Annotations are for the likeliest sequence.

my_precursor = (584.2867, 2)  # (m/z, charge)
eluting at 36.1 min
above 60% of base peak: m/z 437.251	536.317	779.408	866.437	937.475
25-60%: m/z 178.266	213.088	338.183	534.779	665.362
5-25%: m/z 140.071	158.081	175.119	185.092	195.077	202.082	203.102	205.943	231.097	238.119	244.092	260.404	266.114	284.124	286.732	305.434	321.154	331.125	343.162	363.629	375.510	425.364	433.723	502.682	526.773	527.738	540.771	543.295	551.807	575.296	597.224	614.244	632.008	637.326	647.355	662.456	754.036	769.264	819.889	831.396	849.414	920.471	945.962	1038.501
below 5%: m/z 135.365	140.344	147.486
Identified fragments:
| m/z | ion |
|---|---|
| 175.119 | y1+ +R |
| 338.183 | y2+ +Y |
| 437.251 | y3+ +V |
| 536.317 | y4+ +V |
| 665.362 | y5+ +E |
| 779.408 | y6+ +N |
| 866.437 | y7+ +S |
| 433.723 | y7++ |
| 937.475 | y8+ +A |
| 231.097 | b2+ +ET |
| 321.154 | y2-NH3+ |
| 647.355 | y5-H2O+ |
| 849.414 | y7-NH3+ |
| 213.088 | b2-H2O+ |
| 284.124 | b3-H2O+ |
| 614.244 | b6-H2O+ |
| 203.102 | a2+ |
| 202.082 | internal SN |
| 244.092 | internal NE |
| 331.125 | internal SNE |
| 343.162 | internal NEV |
Top hit: ETASNEVVYR
Certainty: near certain, 99%
Other contenders: none in contention
PTMs: none
Elemental formula: C49H78N14O19
Error: +1.8 ppm
Bond coverage: 8 of 9
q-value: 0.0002
Protein's organism: Homo sapiens
Measured neutral mass: 1166.559 Da

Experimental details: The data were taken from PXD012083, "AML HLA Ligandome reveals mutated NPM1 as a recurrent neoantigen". The sample comes from Homo sapiens. Conditions of this sample: clinical group: acute myeloid leukemia; extract: HLA-bound peptides (immunoprecipitation). The spectra come from peptides that were not subjected to protease digestion. Ions fragmented via HCD.